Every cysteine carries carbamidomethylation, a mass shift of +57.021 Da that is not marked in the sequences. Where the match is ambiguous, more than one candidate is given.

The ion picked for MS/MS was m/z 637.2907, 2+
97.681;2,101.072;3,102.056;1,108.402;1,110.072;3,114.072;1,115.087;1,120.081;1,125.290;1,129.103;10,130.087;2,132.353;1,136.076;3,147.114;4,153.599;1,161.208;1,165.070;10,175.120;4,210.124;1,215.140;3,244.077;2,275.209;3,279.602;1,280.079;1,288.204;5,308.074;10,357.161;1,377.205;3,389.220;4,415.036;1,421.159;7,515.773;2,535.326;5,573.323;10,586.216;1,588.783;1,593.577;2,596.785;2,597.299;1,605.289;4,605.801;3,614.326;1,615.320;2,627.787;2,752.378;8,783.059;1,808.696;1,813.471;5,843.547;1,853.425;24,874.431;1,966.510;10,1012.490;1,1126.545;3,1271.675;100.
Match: M(+15.99)CITGCPYKK
Conf.: near certain, 99%
Runners-up: n/a
Modifications: oxidation on M1 | Chemical formula: C53H88N14O16S3 | Calculated mass: 1272.5665 Da | Mass error: +0.3 ppm | Explained intensity: 35% | Bonds covered: 7 of 9 | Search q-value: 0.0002 | Source protein: nitrate reductase (quinone) (narH, A0A144I235) | Location: 221-230 | Taxon: Enterobacter cloacae | Neutral mass: 1272.567 Da
What each peak is:
97.681;2 [?],101.072;3 [?],102.056;1 [?],108.402;1 [?],110.072;3 [?],114.072;1 [?],115.087;1 [?],120.081;1 [?],125.290;1 [?],129.103;10 [y_1-H2O],130.087;2 [y_1-NH3],132.353;1 [?],136.076;3 [imm(Y)],147.114;4 [y_1],153.599;1 [?],161.208;1 [?],165.070;10 [?],175.120;4 [?],210.124;1 [?],215.140;3 [?],244.077;2 [b_2-CH4SO],275.209;3 [y_2],279.602;1 [?],280.079;1 [a_2],288.204;5 [?],308.074;10 [b_2],357.161;1 [b_3-CH4SO],377.205;3 [?],389.220;4 [internal PYK],415.036;1 [?],421.159;7 [b_3],515.773;2 [?],535.326;5 [y_4],573.323;10 [?],586.216;1 [?],588.783;1 [?],593.577;2 [?],596.785;2 [?],597.299;1 [?],605.289;4 [precursor-CH4SO^2],605.801;3 [?],614.326;1 [?],615.320;2 [?],627.787;2 [?],752.378;8 [y_6],783.059;1 [?],808.696;1 [?],813.471;5 [?],843.547;1 [?],853.425;24 [y_7],874.431;1 [?],966.510;10 [y_8],1012.490;1 [?],1126.545;3 [y_9],1271.675;100 [?].

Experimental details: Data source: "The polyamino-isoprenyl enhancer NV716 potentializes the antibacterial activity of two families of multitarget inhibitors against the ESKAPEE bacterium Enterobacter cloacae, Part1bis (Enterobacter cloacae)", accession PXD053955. The sample was prepared from Enterobacter cloacae. Experimental condition: strain: ATCC 23355; material: cell lysate; extract: streptavidin enrichment of click-labelled proteins. The peptides result from digestion with trypsin. Measured on Q Exactive Plus. These are deconvoluted peaks, so an ion of higher charge, the precursor included, can appear at its 1+ m/z.